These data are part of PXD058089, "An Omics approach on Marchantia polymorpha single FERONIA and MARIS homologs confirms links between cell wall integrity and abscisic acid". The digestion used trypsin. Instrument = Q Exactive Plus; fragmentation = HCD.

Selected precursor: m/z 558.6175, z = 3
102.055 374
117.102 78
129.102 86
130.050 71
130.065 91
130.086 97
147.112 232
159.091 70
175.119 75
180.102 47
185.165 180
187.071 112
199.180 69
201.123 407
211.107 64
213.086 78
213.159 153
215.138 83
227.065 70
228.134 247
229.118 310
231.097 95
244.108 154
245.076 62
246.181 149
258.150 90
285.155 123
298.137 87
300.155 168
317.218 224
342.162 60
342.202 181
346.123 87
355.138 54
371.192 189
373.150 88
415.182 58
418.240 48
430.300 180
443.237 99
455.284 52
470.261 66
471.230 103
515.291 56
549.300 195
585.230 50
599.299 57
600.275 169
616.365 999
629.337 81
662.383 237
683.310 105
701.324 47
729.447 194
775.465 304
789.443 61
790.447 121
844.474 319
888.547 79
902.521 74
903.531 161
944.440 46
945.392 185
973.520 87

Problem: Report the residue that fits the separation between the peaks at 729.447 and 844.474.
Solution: It works out to 115.027, which fits aspartate (D) (residue mass 115.027).

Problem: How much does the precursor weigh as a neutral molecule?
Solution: 1672.831 Da, from (m/z − 1.00728) × 3.

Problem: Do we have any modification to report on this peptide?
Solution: No, there is none to report.

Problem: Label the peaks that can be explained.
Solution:
ion	m/z
y1 +K	147.112
y2 +V	246.181
y3 +A	317.218
y4 +I	430.300
y6 +GE	616.365
y7 +L	729.447
y8 +D	844.474
y9 +E	973.520
b2 +VQ	228.134
b3 +G	285.155
b4 +W	471.230
b5 +E	600.275
b6 +T	701.324
b8 +ED	945.392
y1-H2O	129.102
y1-NH3	130.086
b2-NH3	211.107
b6-H2O	683.310
a4	443.237
internal-LGE	300.155
internal-TED	346.123
internal-GWE-H2O	355.138
internal-GEIA	371.192
internal-GWE	373.150
internal-EDLG	415.182
imm(E)	102.055
imm(W)	159.091

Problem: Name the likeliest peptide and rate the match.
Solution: VQGWETEDLGEIAVK
Certainty: 0.99

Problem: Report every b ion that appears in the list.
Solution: b2, b3, b4, b5, b6 and b8.